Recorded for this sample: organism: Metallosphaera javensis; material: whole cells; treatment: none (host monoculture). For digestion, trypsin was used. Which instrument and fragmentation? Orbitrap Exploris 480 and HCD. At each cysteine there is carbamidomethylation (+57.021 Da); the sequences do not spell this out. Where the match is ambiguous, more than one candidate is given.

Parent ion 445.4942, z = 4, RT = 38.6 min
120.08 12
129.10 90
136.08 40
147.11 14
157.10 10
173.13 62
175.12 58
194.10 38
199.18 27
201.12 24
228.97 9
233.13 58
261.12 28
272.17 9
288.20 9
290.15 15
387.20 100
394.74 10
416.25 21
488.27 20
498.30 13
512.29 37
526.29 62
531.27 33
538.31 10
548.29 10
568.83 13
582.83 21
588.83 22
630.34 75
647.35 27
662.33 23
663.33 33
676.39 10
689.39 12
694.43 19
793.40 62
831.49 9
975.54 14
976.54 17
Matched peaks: [(175.12, "y1"), (290.15, "y2"), (387.20, "y3"), (194.10, "y3++"), (498.30, "b4"), (694.43, "b6"), (831.49, "b7"), (416.25, "b7++"), (526.29, "b9++"), (582.83, "b10++"), (647.35, "b11++"), (199.18, "a2"), (136.08, "immonium Y")]
Hits:
- LIRDPVHGYIEVPDR (firm, 99%)
Modifications: none
Explained intensity: 38%
Bonds covered: 9 of 14
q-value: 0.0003
Residues whose order the peaks leave open: L1-D4, P5-V6, G8-Y9